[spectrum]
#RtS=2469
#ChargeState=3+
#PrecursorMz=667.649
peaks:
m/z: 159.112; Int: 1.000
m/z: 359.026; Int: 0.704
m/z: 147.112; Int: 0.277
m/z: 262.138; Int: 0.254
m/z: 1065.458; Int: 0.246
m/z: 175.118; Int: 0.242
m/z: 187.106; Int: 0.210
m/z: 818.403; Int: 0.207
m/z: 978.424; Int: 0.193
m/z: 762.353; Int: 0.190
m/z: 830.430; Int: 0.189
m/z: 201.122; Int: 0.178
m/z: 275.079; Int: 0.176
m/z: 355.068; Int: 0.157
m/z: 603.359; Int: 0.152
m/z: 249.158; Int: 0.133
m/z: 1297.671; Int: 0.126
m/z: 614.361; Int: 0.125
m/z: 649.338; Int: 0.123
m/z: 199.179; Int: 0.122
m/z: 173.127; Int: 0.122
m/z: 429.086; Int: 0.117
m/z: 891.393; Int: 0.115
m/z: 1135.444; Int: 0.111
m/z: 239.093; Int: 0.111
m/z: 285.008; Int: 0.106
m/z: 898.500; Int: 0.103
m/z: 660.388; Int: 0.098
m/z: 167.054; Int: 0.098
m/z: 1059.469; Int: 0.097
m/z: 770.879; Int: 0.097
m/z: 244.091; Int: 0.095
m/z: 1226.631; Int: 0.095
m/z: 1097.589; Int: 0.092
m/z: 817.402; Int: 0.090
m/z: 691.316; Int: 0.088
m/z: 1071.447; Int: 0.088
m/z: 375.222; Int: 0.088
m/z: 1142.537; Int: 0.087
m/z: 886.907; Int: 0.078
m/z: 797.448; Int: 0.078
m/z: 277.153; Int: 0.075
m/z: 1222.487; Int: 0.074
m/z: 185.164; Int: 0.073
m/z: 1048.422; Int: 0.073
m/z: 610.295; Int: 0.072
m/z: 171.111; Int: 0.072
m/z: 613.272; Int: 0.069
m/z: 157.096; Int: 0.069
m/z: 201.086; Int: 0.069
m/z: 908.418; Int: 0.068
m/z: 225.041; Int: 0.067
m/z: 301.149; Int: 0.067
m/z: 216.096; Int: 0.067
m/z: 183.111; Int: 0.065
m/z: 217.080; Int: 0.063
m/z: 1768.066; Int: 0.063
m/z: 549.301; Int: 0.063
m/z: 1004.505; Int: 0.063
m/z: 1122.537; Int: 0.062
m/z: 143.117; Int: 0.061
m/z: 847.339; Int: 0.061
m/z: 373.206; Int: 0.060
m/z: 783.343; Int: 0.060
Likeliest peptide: SVNC[+57.0215]NEAEAQTHTALIDK (confidence 99%)
Modified residues: carbamidomethylation on C4
Calculated mass: 1999.9269 Da
Intensity explained: 32%
Bonds covered: 12 of 17
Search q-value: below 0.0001
Protein: E3 ubiquitin-protein ligase (UBR1, A0A671W4F3)
Residues: 236-253
Taxon: Sparus aurata
Order not shown by the fragments: S1-V2, N5-E6, A9-Q10, T13-L15
Annotation: 147.112 = y1 | 159.112 = a2 | 187.106 = b2 | 262.138 = y2 | 301.149 = b3 | 375.222 = y3 | 549.301 = y10 2+ | 649.338 = y12 2+ | 660.388 = y6 | 770.879 = y14 2+ | 797.448 = y7 | 898.500 = y8 | 1097.589 = y10 | 1226.631 = y11 | 1297.671 = y12

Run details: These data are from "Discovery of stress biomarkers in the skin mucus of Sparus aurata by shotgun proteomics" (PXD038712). The origin of the sample is Sparus aurata. Recorded for this sample: material: skin mucus; treatment: repeated net-handling. Digestion was done with trypsin. MS used: Q Exactive.